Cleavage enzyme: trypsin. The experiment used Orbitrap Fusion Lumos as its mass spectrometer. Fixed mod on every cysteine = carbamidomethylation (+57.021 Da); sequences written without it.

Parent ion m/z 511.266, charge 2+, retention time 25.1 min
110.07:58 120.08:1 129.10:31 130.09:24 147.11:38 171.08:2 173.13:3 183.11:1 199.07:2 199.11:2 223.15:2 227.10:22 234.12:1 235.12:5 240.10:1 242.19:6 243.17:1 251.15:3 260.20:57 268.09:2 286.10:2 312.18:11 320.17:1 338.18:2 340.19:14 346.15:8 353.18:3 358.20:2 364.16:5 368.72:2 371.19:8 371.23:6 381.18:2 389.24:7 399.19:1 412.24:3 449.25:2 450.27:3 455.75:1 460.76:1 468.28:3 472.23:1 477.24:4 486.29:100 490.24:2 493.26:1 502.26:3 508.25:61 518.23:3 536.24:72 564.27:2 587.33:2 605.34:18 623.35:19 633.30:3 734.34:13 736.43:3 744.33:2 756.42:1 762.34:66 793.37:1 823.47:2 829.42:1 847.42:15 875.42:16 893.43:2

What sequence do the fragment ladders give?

Precursor record: m/z 511.266 | charge 2+ | neutral mass 1020.517 Da.

Stepping through the y ions from the C-terminus, beginning from water plus a proton (19.018):
y1 147.11: +128.09 = K
y2 260.20: +113.09 = L/I
y3 389.24: +129.04 = E
y4 486.29: +97.05 = P
y5 623.35: +137.06 = H
y6 736.43: +113.08 = L/I
y7 823.47: +87.04 = S
How far from the last y ion to MH+? 198.05 = an unread stretch

Beginning at a proton (1.007), read the b ions from the N-terminus:
b 199.07: +198.06 = an unread stretch
b 286.10: +87.03 = S
b 399.19: +113.09 = L/I
b 536.24: +137.05 = H
b 633.30: +97.06 = P
b 762.34: +129.04 = E
b 875.42: +113.08 = L/I
Gap from the last b ion to MH+ - H2O: 128.09 = K

So far the sequence reads {198.06}SLHPELK, with masses in place of the unread parts. Leu and Ile weigh the same, so both are written L.

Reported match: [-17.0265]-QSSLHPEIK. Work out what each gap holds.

[-17.0265]-QS accounts for the 198.06 gap (calc. 198.064).
Its calculated mass is 1020.524 Da, and the precursor gives 1020.517.

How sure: high, 99%
Labelled peaks: 110.07 [imm(H)], 129.10 [y1-H2O], 130.09 [y1-NH3], 147.11 [y1], 171.08 [a2], 199.07 [b2], 199.11 [internal PE-CO], 223.15 [internal LH-CO], 227.10 [internal PE], 235.12 [internal HP], 242.19 [y2-H2O], 243.17 [y2-NH3], 251.15 [internal LH], 260.20 [y2], 268.09 [b3-H2O], 286.10 [b3], 312.18 [y5++], 320.17 [internal SLH-H2O], 338.18 [internal SLH], 340.19 [internal PEI], 346.15 [internal HPE-H2O], 364.16 [internal HPE], 368.72 [y6++], 371.19 [a4], 371.23 [y3-H2O], 381.18 [b4-H2O], 389.24 [y3], 399.19 [b4], 412.24 [y7++], 455.75 [y8++], 468.28 [y4-H2O], 477.24 [internal LHPE], 486.29 [y4], 502.26 [precursor-H2O++], 508.25 [a5], 518.23 [b5-H2O], 536.24 [b5], 605.34 [y5-H2O], 623.35 [y5], 633.30 [b6], 734.34 [a7], 736.43 [y6], 744.33 [b7-H2O], 762.34 [b7], 823.47 [y7], 847.42 [a8], 875.42 [b8]